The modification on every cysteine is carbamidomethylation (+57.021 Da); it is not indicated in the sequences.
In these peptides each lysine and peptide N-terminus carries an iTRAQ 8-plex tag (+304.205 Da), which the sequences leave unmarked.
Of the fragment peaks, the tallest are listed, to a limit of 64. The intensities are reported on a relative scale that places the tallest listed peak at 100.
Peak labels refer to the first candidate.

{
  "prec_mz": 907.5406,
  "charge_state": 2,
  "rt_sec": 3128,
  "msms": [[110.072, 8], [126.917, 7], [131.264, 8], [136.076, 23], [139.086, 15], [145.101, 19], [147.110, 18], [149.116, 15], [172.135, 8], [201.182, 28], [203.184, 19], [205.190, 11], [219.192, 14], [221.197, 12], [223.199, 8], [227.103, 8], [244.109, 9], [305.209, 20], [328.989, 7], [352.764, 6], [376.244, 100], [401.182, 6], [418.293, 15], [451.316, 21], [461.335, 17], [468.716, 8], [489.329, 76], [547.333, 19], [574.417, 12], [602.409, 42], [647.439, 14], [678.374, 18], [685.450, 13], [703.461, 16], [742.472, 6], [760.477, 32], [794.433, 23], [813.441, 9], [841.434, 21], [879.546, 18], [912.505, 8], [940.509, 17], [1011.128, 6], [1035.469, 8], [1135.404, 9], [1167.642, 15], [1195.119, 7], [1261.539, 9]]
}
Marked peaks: 451.32 (y1 +K), 647.44 (y3 +PV), 418.29 (b1 +L), 547.33 (b2 +E), 678.37 (b3 +M), 841.43 (b4 +Y), 940.51 (b5 +V), 1167.64 (b7 +LN), 813.44 (a4), 912.51 (a5), 136.08 (Y immonium), 305.21 (cleaved tag)
Peptide: LEMYVLNPVK, high, 99%
Molecular formula: C70[13C]14H140N18[15N]2O21S
Precursor mass error: +1.8 ppm
From protein: Microtubule associated protein 1B (MAP1B, A0A452EI94)
Organism: Capra hircus
Measured neutral mass: 1813.067 Da

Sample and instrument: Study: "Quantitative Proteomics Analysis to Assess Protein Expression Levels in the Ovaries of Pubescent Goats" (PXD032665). Sample from Capra hircus. Sample details: strain: Anhui white goat; material: ovary; itraq mix: prepubertal and pubertal ovaries. Digestion of the proteins employed trypsin. Spectra from Q Exactive HF.